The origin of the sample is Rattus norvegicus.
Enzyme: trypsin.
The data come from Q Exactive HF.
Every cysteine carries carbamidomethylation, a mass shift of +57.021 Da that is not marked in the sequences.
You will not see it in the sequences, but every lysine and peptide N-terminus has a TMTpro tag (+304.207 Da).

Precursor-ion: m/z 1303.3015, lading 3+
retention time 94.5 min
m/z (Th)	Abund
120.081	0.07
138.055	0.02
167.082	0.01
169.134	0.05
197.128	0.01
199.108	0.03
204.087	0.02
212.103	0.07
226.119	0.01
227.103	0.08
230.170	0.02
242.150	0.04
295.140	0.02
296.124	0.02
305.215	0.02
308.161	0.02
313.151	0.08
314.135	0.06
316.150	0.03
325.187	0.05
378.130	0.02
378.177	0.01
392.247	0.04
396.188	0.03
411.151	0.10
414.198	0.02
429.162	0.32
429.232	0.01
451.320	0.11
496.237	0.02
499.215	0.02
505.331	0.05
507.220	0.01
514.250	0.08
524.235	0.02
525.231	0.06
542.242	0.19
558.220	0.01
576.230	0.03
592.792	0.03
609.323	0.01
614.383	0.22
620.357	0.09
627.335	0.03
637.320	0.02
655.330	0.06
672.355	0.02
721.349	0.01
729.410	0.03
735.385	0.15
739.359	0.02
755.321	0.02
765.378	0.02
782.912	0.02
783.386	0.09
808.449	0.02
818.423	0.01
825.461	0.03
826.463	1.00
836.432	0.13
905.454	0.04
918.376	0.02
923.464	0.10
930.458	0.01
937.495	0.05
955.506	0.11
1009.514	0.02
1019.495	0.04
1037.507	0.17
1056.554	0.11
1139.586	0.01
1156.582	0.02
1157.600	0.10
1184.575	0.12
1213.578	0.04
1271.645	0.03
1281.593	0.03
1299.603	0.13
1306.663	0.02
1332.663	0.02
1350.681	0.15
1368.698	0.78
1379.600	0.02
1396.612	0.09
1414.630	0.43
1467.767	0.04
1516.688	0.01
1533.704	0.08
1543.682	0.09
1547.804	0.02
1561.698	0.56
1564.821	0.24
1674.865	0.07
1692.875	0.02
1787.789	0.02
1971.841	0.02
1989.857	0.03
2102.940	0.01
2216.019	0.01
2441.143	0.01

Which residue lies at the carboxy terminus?
Lysine, i.e. K.

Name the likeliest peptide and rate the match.
SIDDTSNFDDFPESDILQPVPNTTEPDYK, 99%

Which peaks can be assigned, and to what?
826.463 = y4, 1368.698 = y9, 1561.698 = b11, 1414.630 = b10, 429.162 = int(PESD), 1564.821 = y11, 614.383 = y2, 542.242 = int(PESDI), 1037.507 = b7, 735.385 = b4, 1350.681 = y9-H2O, 1299.603 = b9, 836.432 = b5, 1184.575 = b8, 955.506 = y5, 1056.554 = y6, 451.320 = y1, 1157.600 = y7, 923.464 = b6, 1396.612 = b10-H2O, 1543.682 = b11-H2O, 620.357 = b3, 1533.704 = a11, 227.103 = int(PE), 313.151 = int(PNT), 1674.865 = y12-H2O, 120.081 = imm. F, 212.103 = int(PN), 655.330 = int(PESDIL), 314.135 = int(PES), 937.495 = y5-H2O, 325.187 = int(QPV), 169.134 = int(PV-CO), 505.331 = b2, 905.454 = b6-H2O, 392.247 = b1, 242.150 = int(LQ), 1019.495 = b7-H2O, 1467.767 = y10, 1989.857 = b15, 199.108 = int(PE-CO), 729.410 = y3, 316.150 = int(SDI), 1281.593 = b9-H2O, 1271.645 = y8, 1787.789 = b13, 1547.804 = y11-NH3, 782.912 = y11²⁺, 414.198 = int(PNTT), 1971.841 = b15-H2O, 1156.582 = a8, 378.130 = int(FDD), 305.215 = whole tag, 808.449 = y4-H2O, 295.140 = int(PNT-H2O), 296.124 = int(PES-H2O), 1692.875 = y12, 1009.514 = a7, 2102.940 = b16, 197.128 = int(PV), 2441.143 = b19, 226.119 = int(QP), 818.423 = b5-H2O, 1139.586 = y7-H2O, 429.232 = int(SDIL), 2216.019 = b17

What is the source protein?
non-specific serine/threonine protein kinase (Stk38l, A0ABK0LVI7), residues 413 to 441.

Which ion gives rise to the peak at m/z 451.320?
Identity of m/z 451.320: y1 - the last residue (K), charge 1+.

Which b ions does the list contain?
b1, b2, b3, b4, b5, b6, b7, b8, b9, b10, b11, b13, b15, b16, b17 and b19.

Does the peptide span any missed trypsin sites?
Zero.